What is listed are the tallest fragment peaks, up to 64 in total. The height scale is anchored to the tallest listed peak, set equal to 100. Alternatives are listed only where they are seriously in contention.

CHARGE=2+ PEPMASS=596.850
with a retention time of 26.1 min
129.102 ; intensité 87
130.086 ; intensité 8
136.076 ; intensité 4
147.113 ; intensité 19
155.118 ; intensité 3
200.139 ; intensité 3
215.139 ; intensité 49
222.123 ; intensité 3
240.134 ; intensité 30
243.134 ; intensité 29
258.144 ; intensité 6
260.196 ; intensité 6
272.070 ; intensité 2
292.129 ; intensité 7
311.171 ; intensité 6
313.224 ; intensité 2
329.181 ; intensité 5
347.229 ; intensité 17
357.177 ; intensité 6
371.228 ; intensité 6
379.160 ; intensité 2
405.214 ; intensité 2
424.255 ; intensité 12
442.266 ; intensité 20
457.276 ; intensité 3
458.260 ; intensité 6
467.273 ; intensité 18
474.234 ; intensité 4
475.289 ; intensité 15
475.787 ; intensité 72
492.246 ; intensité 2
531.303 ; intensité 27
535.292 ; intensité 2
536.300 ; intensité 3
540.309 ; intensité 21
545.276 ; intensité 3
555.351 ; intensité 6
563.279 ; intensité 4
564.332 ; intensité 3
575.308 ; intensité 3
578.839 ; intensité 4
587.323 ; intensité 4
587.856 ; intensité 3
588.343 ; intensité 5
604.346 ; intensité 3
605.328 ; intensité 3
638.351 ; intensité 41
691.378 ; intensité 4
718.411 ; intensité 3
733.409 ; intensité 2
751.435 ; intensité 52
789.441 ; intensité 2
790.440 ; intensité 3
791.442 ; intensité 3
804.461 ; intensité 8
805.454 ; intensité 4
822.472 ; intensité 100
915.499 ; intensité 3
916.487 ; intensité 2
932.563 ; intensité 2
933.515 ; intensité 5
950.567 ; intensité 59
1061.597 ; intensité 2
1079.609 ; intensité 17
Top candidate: IEKALYQSLK (prob. 99%)
Molecular formula: C55H93N13O16 | Cleavages seen: 9 of 9 | Order taken from the database: none
Explained peaks:
147.113 → y1
260.196 → y2
347.229 → y3
475.289 → y4
638.351 → y5
751.435 → y6
822.472 → y7
950.567 → y8
475.787 → y8²⁺
1079.609 → y9
540.309 → y9²⁺
243.134 → b2
371.228 → b3
442.266 → b4
555.351 → b5
718.411 → b6
129.102 → y1-H2O
130.086 → y1-NH3
457.276 → y4-H2O
458.260 → y4-NH3
804.461 → y7-H2O
932.563 → y8-H2O
467.273 → y8-NH3²⁺
1061.597 → y9-H2O
531.303 → y9-H2O²⁺
424.255 → b4-H2O
915.499 → b8-H2O
215.139 → a2
588.343 → precursor-NH3²⁺
200.139 → internal-KA
240.134 → internal-EK-H2O
258.144 → internal-EK
292.129 → internal-YQ
311.171 → internal-EKA-H2O
313.224 → internal-KAL
329.181 → internal-EKA
379.160 → internal-YQS
405.214 → internal-LYQ
492.246 → internal-LYQS
136.076 → immonium Y

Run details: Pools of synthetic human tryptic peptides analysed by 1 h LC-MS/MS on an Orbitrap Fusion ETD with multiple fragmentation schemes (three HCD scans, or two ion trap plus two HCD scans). Sample conditions: run type: standard. Fragmentation was done with HCD. These are synthetic peptides, not a digest.